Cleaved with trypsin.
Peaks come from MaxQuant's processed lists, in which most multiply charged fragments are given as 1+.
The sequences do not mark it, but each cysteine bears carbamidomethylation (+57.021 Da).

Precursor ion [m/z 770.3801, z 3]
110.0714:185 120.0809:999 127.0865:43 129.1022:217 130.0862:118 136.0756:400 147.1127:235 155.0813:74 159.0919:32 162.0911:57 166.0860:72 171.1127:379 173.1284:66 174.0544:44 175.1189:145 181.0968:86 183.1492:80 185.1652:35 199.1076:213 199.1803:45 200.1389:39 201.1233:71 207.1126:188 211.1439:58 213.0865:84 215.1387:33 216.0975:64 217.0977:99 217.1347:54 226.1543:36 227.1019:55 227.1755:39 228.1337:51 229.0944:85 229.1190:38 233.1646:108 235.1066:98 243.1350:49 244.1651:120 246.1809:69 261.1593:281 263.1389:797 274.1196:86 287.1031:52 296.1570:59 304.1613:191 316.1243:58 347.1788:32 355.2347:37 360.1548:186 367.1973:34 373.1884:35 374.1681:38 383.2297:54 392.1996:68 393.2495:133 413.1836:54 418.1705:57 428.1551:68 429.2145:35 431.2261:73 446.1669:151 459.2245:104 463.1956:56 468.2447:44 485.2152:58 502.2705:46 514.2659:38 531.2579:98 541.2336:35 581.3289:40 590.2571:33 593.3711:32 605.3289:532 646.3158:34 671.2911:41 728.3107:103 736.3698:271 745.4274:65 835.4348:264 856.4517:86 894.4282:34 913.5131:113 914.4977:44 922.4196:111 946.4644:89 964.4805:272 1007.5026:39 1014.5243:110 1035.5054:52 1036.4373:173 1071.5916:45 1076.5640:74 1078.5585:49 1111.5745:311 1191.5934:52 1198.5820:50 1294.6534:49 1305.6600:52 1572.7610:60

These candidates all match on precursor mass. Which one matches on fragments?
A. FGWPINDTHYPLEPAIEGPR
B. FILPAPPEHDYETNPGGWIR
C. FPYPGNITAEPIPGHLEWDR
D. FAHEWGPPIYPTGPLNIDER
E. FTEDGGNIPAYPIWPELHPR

D, peptide FAHEWGPPIYPTGPLNIDER.

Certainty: 0.99
Fragment annotation: 175.12 y1 | 304.16 y2 | 646.32 y5 | 856.45 y7 | 1014.52 y9 | 1111.57 y10 | 485.22 b4 | 671.29 b5 | 728.31 b6 | 413.18 b7++ | 922.42 b8 | 1035.51 b9 | 514.27 y4-H2O | 894.43 a8 | 1007.50 a9 | 110.07 Imm-H | 120.08 Imm-F | 136.08 Imm-Y | 159.09 Imm-W